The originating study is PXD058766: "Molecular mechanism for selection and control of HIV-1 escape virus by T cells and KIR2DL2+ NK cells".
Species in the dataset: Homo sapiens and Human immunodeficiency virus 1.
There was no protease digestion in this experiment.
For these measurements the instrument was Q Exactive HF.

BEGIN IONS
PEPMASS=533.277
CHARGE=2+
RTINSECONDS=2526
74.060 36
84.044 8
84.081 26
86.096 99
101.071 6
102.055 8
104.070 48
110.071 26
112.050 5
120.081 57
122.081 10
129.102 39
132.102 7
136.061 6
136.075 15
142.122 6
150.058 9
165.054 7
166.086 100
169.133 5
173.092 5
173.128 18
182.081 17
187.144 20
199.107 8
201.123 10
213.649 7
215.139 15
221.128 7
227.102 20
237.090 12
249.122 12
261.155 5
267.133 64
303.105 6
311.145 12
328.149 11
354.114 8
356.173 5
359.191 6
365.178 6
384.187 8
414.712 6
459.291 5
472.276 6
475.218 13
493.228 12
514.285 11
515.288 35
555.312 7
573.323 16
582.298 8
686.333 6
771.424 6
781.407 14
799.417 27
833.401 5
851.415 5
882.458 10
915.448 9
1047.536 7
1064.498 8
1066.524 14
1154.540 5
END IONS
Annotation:
  166.086 y1
  267.133 y2
  493.228 y4
  851.415 y7
  215.139 b2
  472.276 b4
  573.323 b5
  799.417 b7
  249.122 y2-H2O
  475.218 y4-H2O
  833.401 y7-H2O
  555.312 b5-H2O
  781.407 b7-H2O
  882.458 b8-H2O
  187.144 a2
  771.424 a7
  199.107 internal TP
  227.102 internal PE
  328.149 internal ETP
  359.191 internal TKE
  74.060 imm(T)
  84.044 imm(E-H2O)
  84.081 imm(K-NH3)
  86.096 imm(L/I)
  102.055 imm(E)
  120.081 imm(F)
What it could be:
* LTKETPETF (confident, 99%)
Elemental formula: C48H76N10O17
Theoretical neutral mass: 1064.5390 Da
Matched intensity: 59%
Bonds covered: 5 of 8
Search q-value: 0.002
Protein: Transcription elongation factor SPT6 (SUPT6H, Q7KZ85)
Species: Homo sapiens
Order not fixed by the main ion series: L1-T2, K3-E4, P6-E7